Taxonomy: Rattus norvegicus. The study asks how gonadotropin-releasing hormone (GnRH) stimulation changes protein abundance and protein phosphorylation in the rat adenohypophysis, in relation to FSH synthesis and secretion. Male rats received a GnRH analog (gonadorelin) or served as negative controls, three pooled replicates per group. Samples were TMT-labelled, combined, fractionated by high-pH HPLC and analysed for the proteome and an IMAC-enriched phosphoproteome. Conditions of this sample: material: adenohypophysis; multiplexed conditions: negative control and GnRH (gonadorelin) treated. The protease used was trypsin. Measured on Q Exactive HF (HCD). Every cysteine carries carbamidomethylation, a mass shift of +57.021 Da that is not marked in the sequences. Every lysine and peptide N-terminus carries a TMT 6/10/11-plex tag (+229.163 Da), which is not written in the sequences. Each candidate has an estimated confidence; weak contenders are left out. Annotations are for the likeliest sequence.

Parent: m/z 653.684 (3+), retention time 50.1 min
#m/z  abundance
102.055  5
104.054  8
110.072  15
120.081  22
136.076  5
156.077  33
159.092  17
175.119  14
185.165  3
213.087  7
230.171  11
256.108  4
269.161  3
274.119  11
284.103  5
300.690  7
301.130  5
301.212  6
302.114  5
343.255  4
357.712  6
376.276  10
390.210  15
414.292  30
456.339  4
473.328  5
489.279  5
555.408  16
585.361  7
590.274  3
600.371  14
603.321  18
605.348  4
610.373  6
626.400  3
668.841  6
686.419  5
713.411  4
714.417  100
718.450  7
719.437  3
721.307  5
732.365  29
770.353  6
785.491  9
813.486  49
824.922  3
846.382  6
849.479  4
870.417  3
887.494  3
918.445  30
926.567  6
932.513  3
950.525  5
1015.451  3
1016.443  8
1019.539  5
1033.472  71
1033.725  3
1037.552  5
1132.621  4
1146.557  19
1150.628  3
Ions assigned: 102.055 = imm(E); 159.092 = imm(W); 175.119 = y1+; 230.171 = tag ion; 274.119 = int(N(deam)W-CO); 301.130 = int(WN); 301.212 = b1+; 302.114 = int(N(deam)W); 390.210 = y3+; 414.292 = b2+; 489.279 = y4+; 600.371 = b3+; 603.321 = y5+; 686.419 = a4+; 714.417 = b4+; 732.365 = y6+; 785.491 = a5+; 813.486 = b5+; 918.445 = y7+; 926.567 = b6+; 1016.443 = y8-NH3+; 1033.472 = y8+; 1146.557 = y9+
ID: AIWNVIN(deam)WENVSQR - very high, 99%
Modified residues: deamidation on N7 | Elemental formula: C86[13C]4H136N23[15N]O25 | Backbone bonds with an ion: 12 of 13 | Taxon: Rattus norvegicus